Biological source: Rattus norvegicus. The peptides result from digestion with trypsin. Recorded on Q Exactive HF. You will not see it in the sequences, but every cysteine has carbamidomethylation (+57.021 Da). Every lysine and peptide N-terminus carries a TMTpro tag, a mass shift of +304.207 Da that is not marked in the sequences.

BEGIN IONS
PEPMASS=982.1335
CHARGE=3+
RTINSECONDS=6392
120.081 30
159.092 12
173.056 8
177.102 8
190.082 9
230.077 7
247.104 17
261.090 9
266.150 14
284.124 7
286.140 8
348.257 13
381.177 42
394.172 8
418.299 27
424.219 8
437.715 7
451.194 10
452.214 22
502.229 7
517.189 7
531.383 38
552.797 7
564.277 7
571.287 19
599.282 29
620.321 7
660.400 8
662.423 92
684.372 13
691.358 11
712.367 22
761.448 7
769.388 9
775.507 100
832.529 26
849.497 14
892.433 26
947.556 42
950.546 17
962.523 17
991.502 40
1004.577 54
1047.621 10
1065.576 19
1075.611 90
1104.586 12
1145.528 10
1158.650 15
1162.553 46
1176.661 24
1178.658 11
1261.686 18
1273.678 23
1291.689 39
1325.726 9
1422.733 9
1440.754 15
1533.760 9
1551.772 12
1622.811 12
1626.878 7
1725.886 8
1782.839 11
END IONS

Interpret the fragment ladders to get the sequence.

Since the precursor at m/z 982.1335 has charge 3+, its neutral mass is 2943.379 Da.

The y ladder begins at 19.018 (water plus a proton) and is read from the C-terminus:
y2 190.082: +171.064 = perhaps G + N (order unknown)
y3 247.104: +57.022 = G
y4 394.172: +147.068 = F
y5 451.194: +57.022 = G
y6 564.277: +113.083 = L/I
y? 1162.553: +598.276 = an open gap
Gap from the last y ion to MH+: 1781.83 = an open gap

b series from the N-terminal end, starting value H+ (1.007):
b1 418.299: +417.292 = L/I with the terminal +304.21
b2 531.383: +113.084 = L/I
b3 662.423: +131.040 = M
b4 775.507: +113.084 = L/I
b5 832.529: +57.022 = G
b6 947.556: +115.027 = D
b7 1004.577: +57.021 = G
b8 1075.611: +71.034 = A
b9 1176.661: +101.050 = T
b10 1291.689: +115.028 = D
b11 1422.733: +131.044 = M
b12 1551.772: +129.039 = E
b13 1622.811: +71.039 = A
b14 1782.839: +160.028 = C(+57.02)

Result: LLMLGDGATDMEAC[598.276 Da]LGFG[171.064 Da], incomplete where a mass is shown. L = Leu or Ile.

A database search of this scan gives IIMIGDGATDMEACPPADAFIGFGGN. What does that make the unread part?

PPADAF accounts for the 598.276 gap (calc. 598.275).
GN accounts for the 171.064 gap (calc. 171.064).
The peptide's calculated mass is 2943.378 Da.

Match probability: 99%
Peaks accounted for: immonium F at 120.081, y2-NH3 at 173.056, y2 at 190.082, y3-NH3 at 230.077, y3 at 247.104, internal-ME at 261.090, internal-PPA at 266.150, internal-PAD at 284.124, internal-IGD at 286.140, internal-PPAD at 381.177, y4 at 394.172, b1 at 418.299, y5 at 451.194, internal-PPADA at 452.214, internal-PADAF at 502.229, b2 at 531.383, y6 at 564.277, internal-PPADAF at 599.282, b3 at 662.423, b4 at 775.507, b5 at 832.529, b6 at 947.556, b7 at 1004.577, a8 at 1047.621, b8 at 1075.611, y12-NH3 at 1145.528, b9-H2O at 1158.650, y12 at 1162.553, b9 at 1176.661, b10-H2O at 1273.678, b10 at 1291.689, b11 at 1422.733, b12-H2O at 1533.760, b12 at 1551.772, b13 at 1622.811, b14 at 1782.839